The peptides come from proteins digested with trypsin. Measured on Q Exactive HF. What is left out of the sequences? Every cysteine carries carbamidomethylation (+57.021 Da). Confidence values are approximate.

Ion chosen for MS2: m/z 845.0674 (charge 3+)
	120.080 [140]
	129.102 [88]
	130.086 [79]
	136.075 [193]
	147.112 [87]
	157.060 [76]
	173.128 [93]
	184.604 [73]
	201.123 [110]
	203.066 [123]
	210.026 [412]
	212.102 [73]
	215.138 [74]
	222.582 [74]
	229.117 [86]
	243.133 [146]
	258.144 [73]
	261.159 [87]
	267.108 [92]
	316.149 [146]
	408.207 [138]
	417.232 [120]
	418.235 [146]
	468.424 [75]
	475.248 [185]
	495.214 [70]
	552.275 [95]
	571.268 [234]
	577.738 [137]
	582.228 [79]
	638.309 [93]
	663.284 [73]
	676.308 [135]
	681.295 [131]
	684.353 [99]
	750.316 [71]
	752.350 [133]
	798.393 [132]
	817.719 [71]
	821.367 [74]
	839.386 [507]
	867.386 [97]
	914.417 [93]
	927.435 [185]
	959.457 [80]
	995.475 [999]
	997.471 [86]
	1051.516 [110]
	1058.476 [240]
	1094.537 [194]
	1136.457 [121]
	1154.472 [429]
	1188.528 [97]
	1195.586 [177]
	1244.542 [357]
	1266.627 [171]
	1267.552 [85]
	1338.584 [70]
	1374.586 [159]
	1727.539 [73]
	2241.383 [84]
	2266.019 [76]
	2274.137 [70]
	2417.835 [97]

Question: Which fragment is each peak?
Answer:
147.112,y1 +K
475.248,y4 +AQE
638.309,y5 +Y
752.350,y6 +N
839.386,y7 +S
995.475,y9 +GV
1094.537,y10 +V
1195.586,y11 +T
1266.627,y12 +A
267.108,b2 +EH
582.228,b4 +EW
681.295,b5 +V
1154.472,b10
577.738,b10²⁺
1267.552,b11 +I
1338.584,b12 +A
129.102,y1-H2O
130.086,y1-NH3
258.144,y2-H2O
821.367,y7-H2O
663.284,b5-H2O
750.316,b6-H2O
1136.457,b10-H2O
173.128,internal-TV-CO
201.123,internal-TV
136.075,imm. Y

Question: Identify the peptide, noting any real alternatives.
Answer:
1. EHEWVSVDN[Deamidated]GIATVGVSNYAQEK [highly likely, 95%]

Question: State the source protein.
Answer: Glycine cleavage system H protein (LOC116300604, A0A6P8IEL1, Actinia tenebrosa), residues 50 to 72.

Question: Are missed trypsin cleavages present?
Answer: It has none.